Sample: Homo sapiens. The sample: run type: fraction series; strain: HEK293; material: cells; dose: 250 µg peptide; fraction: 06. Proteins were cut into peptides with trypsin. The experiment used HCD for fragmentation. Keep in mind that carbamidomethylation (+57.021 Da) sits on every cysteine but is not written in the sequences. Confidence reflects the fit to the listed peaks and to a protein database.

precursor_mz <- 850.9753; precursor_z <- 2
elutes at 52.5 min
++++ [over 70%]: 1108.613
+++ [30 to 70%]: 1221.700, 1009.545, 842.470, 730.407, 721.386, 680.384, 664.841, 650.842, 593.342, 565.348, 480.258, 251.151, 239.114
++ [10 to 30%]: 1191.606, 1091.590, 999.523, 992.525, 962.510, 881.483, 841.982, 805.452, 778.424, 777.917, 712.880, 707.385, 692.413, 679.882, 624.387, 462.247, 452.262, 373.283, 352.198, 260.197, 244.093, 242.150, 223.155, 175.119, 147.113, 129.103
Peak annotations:
  147.113 y1 +K
  260.197 y2 +L
  373.283 y3 +L
  624.387 y5 +NH
  881.483 y7 +QE
  1009.545 y8 +Q
  1108.613 y9 +V
  1221.700 y10 +I
  679.882 y11 2+ +H
  730.407 y12 2+ +T
  242.150 b2 +IQ
  480.258 b4 +TH
  593.342 b5 +I
  692.413 b6 +V
  1191.606 b10
  664.841 b11 2+ +H
  721.386 b12 2+ +L
  777.917 b13 2+ +L
  129.103 y1-H2O
  992.525 y8-NH3
  1091.590 y9-NH3
  462.247 b4-H2O
  452.262 a4
  565.348 a5
  842.470 parent-NH3 2+
  223.155 internal HI-CO
  239.114 internal TH
  244.093 internal EN
  251.151 internal HI
  352.198 internal THI
  680.384 y11 2+ isotope
  778.424 b13 2+ isotope
Assignment: IQTHIVQQENHLLK
Posterior probability: 0.99
Modified residues: none | Chemical formula: C75H125N23O22 | Monoisotopic mass: 1699.9370 Da | Error: -0.5 ppm | Bond coverage: 11 of 13 | Protein's organism: Homo sapiens | Measured neutral mass: 1699.936 Da | Order taken from the database: I1-Q2, Q8-E9